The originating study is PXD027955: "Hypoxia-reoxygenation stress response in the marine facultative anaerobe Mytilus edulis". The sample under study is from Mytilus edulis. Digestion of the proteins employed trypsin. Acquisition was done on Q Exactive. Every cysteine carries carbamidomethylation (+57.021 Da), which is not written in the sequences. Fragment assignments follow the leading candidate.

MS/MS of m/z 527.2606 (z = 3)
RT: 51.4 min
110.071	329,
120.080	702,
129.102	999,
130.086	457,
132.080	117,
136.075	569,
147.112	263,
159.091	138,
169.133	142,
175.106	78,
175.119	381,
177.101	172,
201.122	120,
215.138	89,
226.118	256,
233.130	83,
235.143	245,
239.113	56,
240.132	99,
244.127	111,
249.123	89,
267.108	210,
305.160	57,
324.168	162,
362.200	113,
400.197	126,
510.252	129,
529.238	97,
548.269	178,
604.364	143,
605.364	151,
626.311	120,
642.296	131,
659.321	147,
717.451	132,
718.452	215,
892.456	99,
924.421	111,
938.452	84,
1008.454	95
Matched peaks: y1-H2O = 129.102; immonium F = 120.080; immonium Y = 136.075; y1-NH3 = 130.086; immonium H = 110.071; y1 = 147.112; a2 = 235.143; int. HE = 267.108; y5 = 548.269; y11 2+ = 659.321; b3 = 400.197; y3 = 362.200; y2-NH3 = 244.127; b4 = 529.238; y8 = 938.452; int. HE-CO = 239.113
Peptide call: YVHELFDKADTNK (90%)
Modifications: none
Molecular formula: C71H106N18O23
Calculated mass: 1578.7678 Da
Precursor error: -5.0 ppm
Bond coverage: 7 of 12
Order not shown by the fragments: Y1-V2, F6-K8, A9-D10, T11-N12